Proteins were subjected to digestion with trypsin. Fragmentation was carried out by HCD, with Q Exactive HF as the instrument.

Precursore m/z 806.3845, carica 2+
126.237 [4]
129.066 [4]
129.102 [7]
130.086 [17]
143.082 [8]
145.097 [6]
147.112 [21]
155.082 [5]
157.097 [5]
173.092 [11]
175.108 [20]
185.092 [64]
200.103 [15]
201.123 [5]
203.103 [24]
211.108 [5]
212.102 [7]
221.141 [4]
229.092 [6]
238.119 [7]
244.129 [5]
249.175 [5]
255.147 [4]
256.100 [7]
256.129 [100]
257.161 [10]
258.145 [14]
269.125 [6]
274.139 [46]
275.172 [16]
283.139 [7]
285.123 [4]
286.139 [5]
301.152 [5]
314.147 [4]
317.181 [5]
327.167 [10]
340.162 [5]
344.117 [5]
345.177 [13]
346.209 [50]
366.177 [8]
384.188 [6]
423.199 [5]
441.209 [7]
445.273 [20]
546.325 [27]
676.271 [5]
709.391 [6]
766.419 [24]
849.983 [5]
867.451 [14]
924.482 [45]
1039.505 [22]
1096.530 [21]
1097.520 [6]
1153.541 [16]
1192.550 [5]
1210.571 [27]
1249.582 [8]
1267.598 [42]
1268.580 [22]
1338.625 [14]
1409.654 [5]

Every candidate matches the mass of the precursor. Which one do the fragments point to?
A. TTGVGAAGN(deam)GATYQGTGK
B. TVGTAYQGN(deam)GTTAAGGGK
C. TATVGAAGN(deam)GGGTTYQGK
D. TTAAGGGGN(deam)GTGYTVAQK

D
Matching b and y ions: 3 for A, 3 for B, 4 for C and 19 for D.

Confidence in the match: firm
Annotation:
129.066: AG internal
129.102: y1-H2O
130.086: y1-NH3
143.082: AA internal
145.097: TA-CO internal
147.112: y1
155.082: TA-H2O internal
173.092: TA internal
175.108: a2
185.092: b2-H2O
200.103: AQ internal
201.123: TV internal
203.103: b2
229.092: GGGG internal
244.129: TAA internal
256.129: b3-H2O
257.161: y2-H2O
258.145: y2-NH3
274.139: b3
275.172: y2
301.152: TAAG internal
317.181: a4
327.167: b4-H2O
345.177: b4
346.209: y3
384.188: b5-H2O
441.209: b6-H2O
445.273: y4
546.325: y5
709.391: y6
766.419: y7
867.451: y8
924.482: y9
1039.505: y10
1096.530: y11
1153.541: y12
1192.550: y13-H2O
1210.571: y13
1249.582: y14-H2O
1267.598: y14
1338.625: y15
1409.654: y16